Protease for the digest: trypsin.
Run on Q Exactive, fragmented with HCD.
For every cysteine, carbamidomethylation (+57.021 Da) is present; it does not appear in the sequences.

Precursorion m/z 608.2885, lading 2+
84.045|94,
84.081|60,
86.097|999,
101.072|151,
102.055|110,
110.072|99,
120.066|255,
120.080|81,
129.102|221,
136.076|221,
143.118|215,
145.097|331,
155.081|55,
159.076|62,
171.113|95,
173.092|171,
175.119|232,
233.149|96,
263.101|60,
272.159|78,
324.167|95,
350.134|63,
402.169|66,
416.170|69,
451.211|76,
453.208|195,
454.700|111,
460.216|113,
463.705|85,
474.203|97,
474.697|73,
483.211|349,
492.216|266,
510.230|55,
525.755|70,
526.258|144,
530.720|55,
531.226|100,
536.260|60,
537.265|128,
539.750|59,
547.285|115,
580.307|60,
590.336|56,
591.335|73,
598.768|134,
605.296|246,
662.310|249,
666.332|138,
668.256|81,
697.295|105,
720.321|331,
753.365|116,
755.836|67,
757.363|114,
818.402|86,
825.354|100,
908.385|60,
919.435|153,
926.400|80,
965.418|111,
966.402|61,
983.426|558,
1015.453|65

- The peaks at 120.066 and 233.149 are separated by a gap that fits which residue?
  The interval measures 113.083 and matches leucine or isoleucine (L/I), residue mass 113.084.

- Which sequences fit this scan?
  SVHEPM[Oxidation]QTGIT, 90%; alternatively SVHEP[Oxidation]MQTGIT, 10%

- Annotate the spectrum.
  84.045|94 Imm-E-H2O,
84.081|60 none,
86.097|999 Imm-L/I,
101.072|151 Imm-Q,
102.055|110 y1-H2O,
110.072|99 Imm-H,
120.066|255 y1,
120.080|81 none,
129.102|221 none,
136.076|221 none,
143.118|215 GI-CO internal,
145.097|331 none,
155.081|55 none,
159.076|62 TG internal,
171.113|95 GI internal,
173.092|171 none,
175.119|232 none,
233.149|96 y2,
263.101|60 none,
272.159|78 y3-H2O,
324.167|95 b3,
350.134|63 none,
402.169|66 none,
416.170|69 none,
451.211|76 none,
453.208|195 b4,
454.700|111 b8-H2O++,
460.216|113 none,
463.705|85 b8++,
474.203|97 PM[Oxidation]QT internal,
474.697|73 none,
483.211|349 b9-H2O++,
492.216|266 b9++,
510.230|55 none,
525.755|70 none,
526.258|144 none,
530.720|55 none,
531.226|100 PM[Oxidation]QTG internal,
536.260|60 none,
537.265|128 none,
539.750|59 b10-H2O++,
547.285|115 none,
580.307|60 none,
590.336|56 none,
591.335|73 none,
598.768|134 none,
605.296|246 none,
662.310|249 none,
666.332|138 none,
668.256|81 none,
697.295|105 b6,
720.321|331 none,
753.365|116 none,
755.836|67 none,
757.363|114 none,
818.402|86 none,
825.354|100 b7,
908.385|60 b8-H2O,
919.435|153 none,
926.400|80 b8,
965.418|111 b9-H2O,
966.402|61 b9-NH3,
983.426|558 b9,
1015.453|65 none

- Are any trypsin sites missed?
  No, none.

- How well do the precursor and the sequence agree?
  The expected m/z is 608.2873, making the error +1.9 ppm.

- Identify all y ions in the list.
  y1 and y2.